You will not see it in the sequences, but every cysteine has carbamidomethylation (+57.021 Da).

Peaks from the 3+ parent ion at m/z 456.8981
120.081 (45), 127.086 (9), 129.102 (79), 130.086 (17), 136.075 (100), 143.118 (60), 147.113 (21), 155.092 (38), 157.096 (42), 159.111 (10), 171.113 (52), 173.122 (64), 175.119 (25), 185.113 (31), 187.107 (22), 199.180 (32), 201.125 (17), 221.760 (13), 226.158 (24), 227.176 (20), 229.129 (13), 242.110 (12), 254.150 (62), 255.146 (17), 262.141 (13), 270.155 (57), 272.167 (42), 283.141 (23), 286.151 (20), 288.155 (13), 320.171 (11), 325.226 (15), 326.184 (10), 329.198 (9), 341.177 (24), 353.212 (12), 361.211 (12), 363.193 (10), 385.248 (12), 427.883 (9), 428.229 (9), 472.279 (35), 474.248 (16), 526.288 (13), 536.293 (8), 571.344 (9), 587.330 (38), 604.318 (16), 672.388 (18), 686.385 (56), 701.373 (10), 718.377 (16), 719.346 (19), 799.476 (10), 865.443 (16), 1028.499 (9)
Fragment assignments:
* 147.113 = y1
* 262.141 = y2
* 361.211 = y3
* 604.318 = y5
* 718.377 = y6
* 865.443 = y7
* 1028.499 = y8
* 242.110 = b3
* 341.177 = b4
* 129.102 = y1-18
* 130.086 = y1-17
* 472.279 = y4-17
* 157.096 = a2
* 254.150 = internal-PGV
* 120.081 = F immonium
* 136.075 = Y immonium
What it could be:
* SPGVYFNDKVDK 99%
Mods: none; Formula: C62H93N15O20; Monoisotopic mass: 1367.6721 Da; Mass error: +0.2 ppm; Share of listed intensity explained: 37%; Cleavages seen: 8 of 11; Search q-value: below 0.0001; Source protein: DNA-directed RNA polymerase subunit beta (rpoB, Q04IK6); Location: 141-152; Observed mass: 1367.672 Da; Residues whose order the peaks leave open: S1-G3, D8-K9

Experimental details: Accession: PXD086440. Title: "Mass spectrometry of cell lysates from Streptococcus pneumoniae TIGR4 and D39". Species in the dataset: Streptococcus pneumoniae TIGR4 and Streptococcus pneumoniae D39. Sample details: strain: TIGR4; genotype: wild type; material: cell lysate; extract: size-exclusion fractions 4-5, >10 kDa, SDS-PAGE band. Digestion was done with trypsin. The measurements were made on Q Exactive HF.